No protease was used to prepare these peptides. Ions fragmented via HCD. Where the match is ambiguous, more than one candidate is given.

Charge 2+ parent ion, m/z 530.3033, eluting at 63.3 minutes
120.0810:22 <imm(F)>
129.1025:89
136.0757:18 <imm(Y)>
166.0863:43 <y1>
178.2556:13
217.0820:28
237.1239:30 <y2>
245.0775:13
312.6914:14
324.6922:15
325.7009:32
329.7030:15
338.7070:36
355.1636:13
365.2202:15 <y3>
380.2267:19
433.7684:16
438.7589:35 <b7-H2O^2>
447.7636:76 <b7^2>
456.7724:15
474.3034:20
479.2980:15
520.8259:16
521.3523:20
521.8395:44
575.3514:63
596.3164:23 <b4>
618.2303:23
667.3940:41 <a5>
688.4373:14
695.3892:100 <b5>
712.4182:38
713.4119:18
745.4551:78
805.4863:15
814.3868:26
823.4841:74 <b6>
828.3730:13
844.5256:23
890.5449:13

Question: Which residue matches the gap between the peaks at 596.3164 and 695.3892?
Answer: The spacing comes out at 99.0728. That corresponds to valine (V), residue mass 99.0684.

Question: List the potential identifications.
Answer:
* YRYLVKAF - 0.95

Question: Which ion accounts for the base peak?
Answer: The identity of the m/z 695.3892 peak is b5: the first 5 residues (YRYLV), charge 1+.

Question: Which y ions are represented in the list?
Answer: y1, y2 and y3.